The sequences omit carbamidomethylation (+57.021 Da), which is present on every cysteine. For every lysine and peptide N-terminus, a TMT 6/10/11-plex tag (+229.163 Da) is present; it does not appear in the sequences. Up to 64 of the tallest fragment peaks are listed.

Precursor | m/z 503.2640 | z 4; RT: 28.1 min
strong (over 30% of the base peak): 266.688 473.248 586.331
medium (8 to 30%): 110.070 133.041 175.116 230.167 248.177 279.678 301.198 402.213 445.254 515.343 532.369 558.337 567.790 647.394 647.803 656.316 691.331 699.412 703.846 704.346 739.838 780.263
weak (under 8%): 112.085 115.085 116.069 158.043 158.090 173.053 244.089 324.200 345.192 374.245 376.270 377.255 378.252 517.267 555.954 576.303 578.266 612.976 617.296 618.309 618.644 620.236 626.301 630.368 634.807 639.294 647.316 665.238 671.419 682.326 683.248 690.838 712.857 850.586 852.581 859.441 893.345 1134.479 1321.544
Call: DGALICTSCRDKR
Confidence in the match: 99%
Mods: only the fixed ones | Molecular formula: C76[13C]8H146N24[15N]2O26S2 | Theoretical neutral mass: 2009.0552 Da | Precursor mass error: -14.1 ppm | Matched intensity: 78% | Backbone bonds with an ion: 9 of 12 | Protein's organism: Mus musculus | Measured neutral mass: 2009.027 Da | Residues whose order the peaks leave open: T7-R10
Peak labels:
266.69: y2 2+
473.25: b3
586.33: b4
230.17: cleaved tag
739.84: b11 2+
175.12: y1
532.37: y2
647.80: y8-NH3 2+
445.25: a3
558.34: a4
133.04: imm. C(cam)
704.35: y9-NH3 2+
402.21: b2
699.41: b5
703.85: y9-H2O 2+
656.32: y8 2+
647.39: y3
567.79: y7-NH3 2+
515.34: y2-NH3
324.20: y3 2+
345.19: b1
712.86: y9 2+
112.09: imm. R-NH3
517.27: y6-NH3 2+
576.30: y7 2+
682.33: b10 2+
158.09: y1-NH3
555.95: y12 3+
671.42: a5
647.32: y8-H2O 2+
859.44: b6
630.37: y3-NH3

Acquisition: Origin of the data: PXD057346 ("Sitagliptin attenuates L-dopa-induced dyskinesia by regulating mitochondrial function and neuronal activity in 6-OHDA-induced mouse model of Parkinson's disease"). The sample material stems from Mus musculus. Sample conditions: run type: fraction series; material: striatum; mixed conditions: vehicle + L-dopa and sitagliptin + L-dopa; fraction: fraction 01. The protein sample was treated with trypsin for digestion. MS2 spectra: HCD, acquired on Orbitrap Exploris 240.